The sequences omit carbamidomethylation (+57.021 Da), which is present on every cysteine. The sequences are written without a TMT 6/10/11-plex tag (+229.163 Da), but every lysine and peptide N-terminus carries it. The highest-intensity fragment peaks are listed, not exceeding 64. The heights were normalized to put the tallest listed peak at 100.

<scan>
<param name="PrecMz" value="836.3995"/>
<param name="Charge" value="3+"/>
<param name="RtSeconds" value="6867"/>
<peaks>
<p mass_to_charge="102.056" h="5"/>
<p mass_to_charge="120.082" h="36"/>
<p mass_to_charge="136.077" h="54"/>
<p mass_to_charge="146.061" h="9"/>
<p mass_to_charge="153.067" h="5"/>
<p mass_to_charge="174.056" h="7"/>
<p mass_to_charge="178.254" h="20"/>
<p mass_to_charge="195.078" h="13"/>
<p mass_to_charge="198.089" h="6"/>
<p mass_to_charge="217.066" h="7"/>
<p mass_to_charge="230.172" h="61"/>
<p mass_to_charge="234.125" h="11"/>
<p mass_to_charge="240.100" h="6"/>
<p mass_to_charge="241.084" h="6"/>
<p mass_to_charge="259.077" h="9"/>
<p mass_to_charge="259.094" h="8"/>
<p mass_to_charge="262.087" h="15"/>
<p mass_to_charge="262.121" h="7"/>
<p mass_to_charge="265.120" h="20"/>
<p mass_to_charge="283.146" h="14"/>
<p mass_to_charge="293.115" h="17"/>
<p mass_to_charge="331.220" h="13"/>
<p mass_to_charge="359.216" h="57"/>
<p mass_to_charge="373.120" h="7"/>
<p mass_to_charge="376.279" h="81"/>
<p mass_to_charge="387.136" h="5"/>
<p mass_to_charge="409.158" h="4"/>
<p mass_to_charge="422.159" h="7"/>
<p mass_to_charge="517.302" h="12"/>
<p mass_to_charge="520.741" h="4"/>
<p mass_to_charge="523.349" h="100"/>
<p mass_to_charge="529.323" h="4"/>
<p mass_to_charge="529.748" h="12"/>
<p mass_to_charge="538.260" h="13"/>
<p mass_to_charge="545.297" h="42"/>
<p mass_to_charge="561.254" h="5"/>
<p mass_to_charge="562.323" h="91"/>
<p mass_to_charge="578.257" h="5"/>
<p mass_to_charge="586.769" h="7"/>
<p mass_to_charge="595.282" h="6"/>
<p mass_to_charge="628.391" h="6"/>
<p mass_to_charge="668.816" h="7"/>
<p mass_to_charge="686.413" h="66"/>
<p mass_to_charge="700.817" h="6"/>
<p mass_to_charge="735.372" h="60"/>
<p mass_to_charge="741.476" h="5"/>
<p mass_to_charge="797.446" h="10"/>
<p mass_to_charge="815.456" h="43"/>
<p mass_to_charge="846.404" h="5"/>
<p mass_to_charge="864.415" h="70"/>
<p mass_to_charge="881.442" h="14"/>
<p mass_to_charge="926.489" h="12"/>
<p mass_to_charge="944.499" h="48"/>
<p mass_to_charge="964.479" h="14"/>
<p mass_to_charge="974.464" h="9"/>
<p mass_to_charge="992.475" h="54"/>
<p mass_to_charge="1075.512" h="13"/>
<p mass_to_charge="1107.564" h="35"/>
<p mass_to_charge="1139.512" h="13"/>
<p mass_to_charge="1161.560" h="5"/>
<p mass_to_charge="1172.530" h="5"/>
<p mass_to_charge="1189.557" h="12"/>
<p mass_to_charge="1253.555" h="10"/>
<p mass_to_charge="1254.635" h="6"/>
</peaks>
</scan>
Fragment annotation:
376.279	y1
523.349	y2
686.413	y3
815.456	y4
944.499	y5
1107.564	y6
1254.635	y7
359.216	b1
545.297	b2
735.372	b3
864.415	b4
992.475	b5
1139.512	b6
1253.555	b7
797.446	y4-H2O
926.489	y5-H2O
846.404	b4-H2O
974.464	b5-H2O
1075.512	b6-CH4SO
1189.557	b7-CH4SO
331.220	a1
517.302	a2
964.479	a5
234.125	int. NF-CO
241.084	int. EE-H2O
259.094	int. EE
262.087	int. M(ox)N
262.121	int. NF
265.120	int. YE-CO
293.115	int. YE
409.158	int. M(ox)NF
422.159	int. YEE
102.056	imm. E
120.082	imm. F
136.077	imm. Y
230.172	tag ion
Proposed peptide: EWW(kyn)EQM(ox)NFYEEYFK
Confidence in the match: 90%
Modifications: oxidation to kynurenine on W3 and oxidation on M6
Chemical formula: C113[13C]8H161N21[15N]2O33S
Calculated mass: 2506.1557 Da
Mass error: +8.4 ppm
Cleavages seen: 13 of 13
Source protein: Peptidoglycan-binding LysM (Dhaf_2242, B8FSR2)
Residues: 239-252
Order taken from the database: none

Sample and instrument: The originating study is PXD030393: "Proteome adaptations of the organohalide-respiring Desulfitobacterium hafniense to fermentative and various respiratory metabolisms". The sample was taken from Desulfitobacterium hafniense DCB-2. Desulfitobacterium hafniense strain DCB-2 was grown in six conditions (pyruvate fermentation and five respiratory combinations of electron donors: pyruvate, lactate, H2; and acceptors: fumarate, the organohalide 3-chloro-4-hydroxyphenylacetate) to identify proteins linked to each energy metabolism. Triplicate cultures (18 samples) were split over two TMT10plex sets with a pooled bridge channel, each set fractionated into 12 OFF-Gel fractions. Sample details: strain: DCB-2; material: cells; extract: OFF-Gel peptide fraction; fraction: 01. Proteins were digested with trypsin. Instrument used: Orbitrap Fusion Lumos. Fragmentation used: HCD.